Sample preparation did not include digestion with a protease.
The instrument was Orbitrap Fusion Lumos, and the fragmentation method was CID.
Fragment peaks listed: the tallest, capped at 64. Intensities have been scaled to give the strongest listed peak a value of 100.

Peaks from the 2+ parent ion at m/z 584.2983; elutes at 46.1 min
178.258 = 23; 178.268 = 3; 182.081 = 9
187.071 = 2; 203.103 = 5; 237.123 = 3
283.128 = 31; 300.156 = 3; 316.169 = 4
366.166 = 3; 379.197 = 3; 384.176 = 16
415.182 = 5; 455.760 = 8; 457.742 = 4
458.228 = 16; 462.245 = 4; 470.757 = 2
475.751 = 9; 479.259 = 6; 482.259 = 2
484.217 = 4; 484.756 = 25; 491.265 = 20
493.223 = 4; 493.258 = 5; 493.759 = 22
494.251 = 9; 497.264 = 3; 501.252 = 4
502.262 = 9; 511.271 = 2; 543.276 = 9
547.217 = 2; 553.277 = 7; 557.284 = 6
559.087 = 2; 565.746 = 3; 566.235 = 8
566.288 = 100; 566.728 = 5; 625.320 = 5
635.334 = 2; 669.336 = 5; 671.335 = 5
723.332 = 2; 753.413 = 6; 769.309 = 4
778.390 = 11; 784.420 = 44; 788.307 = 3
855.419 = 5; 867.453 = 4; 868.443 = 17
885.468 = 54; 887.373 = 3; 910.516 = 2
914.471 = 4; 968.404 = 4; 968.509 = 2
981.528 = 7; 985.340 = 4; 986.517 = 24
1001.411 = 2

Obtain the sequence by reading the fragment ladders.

The precursor m/z of 584.2983 at charge 2+ translates to a neutral mass of 1166.582 Da.

The y ladder begins at 19.018 (water plus a proton) and is read from the C-terminus:
y1 182.081: +163.063 = Y
y2 283.128: +101.047 = T
y3 384.176: +101.048 = T
y4 497.264: +113.088 = L/I
y5 625.320: +128.056 = Q
y6 753.413: +128.093 = K
y7 868.443: +115.030 = D
y8 981.528: +113.085 = L/I
Between the last y ion and the whole peptide (MH+): 186.06 = a gap consistent with W, or A + D, or E + G

b ladder as read from the N-terminus, with a proton (1.007) as the base:
b 187.071: +186.064 = a gap consistent with W, or A + D, or E + G
b 300.156: +113.085 = L/I
b 415.182: +115.026 = D
b 543.276: +128.094 = K
b 671.335: +128.059 = Q
b 784.420: +113.085 = L/I
b 885.468: +101.048 = T
b 986.517: +101.049 = T
The gap from the last b ion to the whole peptide (MH+, less water) is 163.06, which corresponds to Y

So far the sequence reads {186.064}LDKQLTTY, with masses in place of the unread parts. I and L are not distinguished.

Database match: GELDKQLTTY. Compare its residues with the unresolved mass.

Gap 186.064 -> GE (186.064)
Total: 1166.582 Da calculated, 1166.582 Da from the precursor.

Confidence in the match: 99%
Peak assignments:
b8 885.468
b7 784.420
y2 283.128
b9-H2O 2+ 484.756
b9 986.517
b9 2+ 493.759
y8 2+ 491.265
y7 868.443
y3 384.176
b5 543.276
y1 182.081
y8 981.528
y6 753.413
b4 415.182
internal TT 203.103
y5 625.320
b6 671.335
b8-H2O 867.453
b3 300.156
y4 497.264
y3-H2O 366.166
b9-H2O 968.509
y8-H2O 2+ 482.259
b2 187.071
Probably co-isolated: AENETNEVNF (2+), giving y3 379.197, y6 723.332, b7 788.307, b8 887.373, b9 1001.411